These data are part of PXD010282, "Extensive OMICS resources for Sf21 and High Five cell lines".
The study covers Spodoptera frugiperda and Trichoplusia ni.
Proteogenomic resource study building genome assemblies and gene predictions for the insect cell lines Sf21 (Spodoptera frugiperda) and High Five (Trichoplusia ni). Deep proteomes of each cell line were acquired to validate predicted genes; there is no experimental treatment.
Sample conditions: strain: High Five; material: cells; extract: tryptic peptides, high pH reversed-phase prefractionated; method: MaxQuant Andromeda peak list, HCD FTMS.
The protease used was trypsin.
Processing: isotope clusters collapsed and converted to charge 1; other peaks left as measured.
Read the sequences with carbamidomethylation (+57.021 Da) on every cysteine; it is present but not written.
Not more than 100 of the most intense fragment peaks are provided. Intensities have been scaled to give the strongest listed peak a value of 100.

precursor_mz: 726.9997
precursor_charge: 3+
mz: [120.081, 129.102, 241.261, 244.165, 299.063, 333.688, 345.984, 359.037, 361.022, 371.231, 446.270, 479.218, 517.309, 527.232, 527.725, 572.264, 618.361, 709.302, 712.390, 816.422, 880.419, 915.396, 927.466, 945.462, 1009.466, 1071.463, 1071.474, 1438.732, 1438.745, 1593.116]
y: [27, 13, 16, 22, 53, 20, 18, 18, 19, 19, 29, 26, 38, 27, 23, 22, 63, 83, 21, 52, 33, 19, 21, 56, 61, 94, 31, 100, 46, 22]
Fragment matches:
446.270 y4
517.309 y5
618.361 y6
880.419 y8
1009.466 y9
709.302 b6
479.218 b8(2+)
1071.463 b9
816.422 y8-CH4SO
945.462 y9-CH4SO
527.232 b9-H2O(2+)
527.725 b9-NH3(2+)
120.081 imm(F)
Possible identities:
* N[Deamidated]GVHYHFTNVEDM[Oxidation]TASIAR (85%)
Modified residues: deamidation on N1 and oxidation on M13
Elemental formula: C93H139N27O32S
Calculated mass: 2177.9800 Da
Mass error: -1.3 ppm
Intensity explained: 56%
From protein: guanylate kinase (LOC113496570, A0A7E5VTJ5)
Order not fixed by the main ion series: N1-H6, F7-T8, D12-M13, S16-R19